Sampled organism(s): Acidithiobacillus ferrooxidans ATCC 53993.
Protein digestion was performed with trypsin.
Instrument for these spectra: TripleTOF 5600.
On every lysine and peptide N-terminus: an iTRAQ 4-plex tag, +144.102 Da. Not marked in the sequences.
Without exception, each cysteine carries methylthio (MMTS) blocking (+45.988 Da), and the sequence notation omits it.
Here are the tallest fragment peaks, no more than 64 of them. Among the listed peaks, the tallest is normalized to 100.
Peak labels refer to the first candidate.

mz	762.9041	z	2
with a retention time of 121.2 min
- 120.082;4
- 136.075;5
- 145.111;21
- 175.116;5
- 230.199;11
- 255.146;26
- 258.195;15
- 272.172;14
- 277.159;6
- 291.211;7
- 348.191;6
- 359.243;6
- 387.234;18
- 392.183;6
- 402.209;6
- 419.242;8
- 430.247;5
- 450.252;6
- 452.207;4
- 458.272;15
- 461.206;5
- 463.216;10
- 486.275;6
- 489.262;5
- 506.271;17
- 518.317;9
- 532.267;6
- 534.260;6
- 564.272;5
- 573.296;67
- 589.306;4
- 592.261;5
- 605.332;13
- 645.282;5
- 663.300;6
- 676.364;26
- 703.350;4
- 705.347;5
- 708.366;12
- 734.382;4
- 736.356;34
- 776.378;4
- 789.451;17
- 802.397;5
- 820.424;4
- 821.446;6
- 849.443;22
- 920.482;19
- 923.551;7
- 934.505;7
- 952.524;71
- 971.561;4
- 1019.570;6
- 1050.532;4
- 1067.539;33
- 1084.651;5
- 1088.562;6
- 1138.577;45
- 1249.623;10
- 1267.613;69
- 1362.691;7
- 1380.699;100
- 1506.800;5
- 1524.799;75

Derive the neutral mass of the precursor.
First m/z − 1.00728, then × 2: 1523.794 Da.

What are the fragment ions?
175.116 y1+; 272.172 y2+; 419.242 y3+; 506.271 y4+; 605.332 y5+; 676.364 y6+; 789.451 y7+; 952.524 y8+; 1067.539 y9+; 1138.577 y10+; 1267.613 y11+; 258.195 b1+; 387.234 b2+; 458.272 b3+; 573.296 b4+; 736.356 b5+; 849.443 b6+; 920.482 b7+; 1019.570 b8+; 255.146 y2-NH3+; 402.209 y3-NH3+; 934.505 y8-H2O+; 1050.532 y9-NH3+; 1249.623 y11-H2O+; 1088.562 b9-H2O+; 230.199 a1+; 359.243 a2+; 708.366 a5+; 821.446 a6+; 348.191 int. YLA; 392.183 int. DYL; 463.216 int. ADYL; 120.082 imm F; 136.075 imm Y

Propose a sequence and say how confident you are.
LEADYLAVSFPR (99%)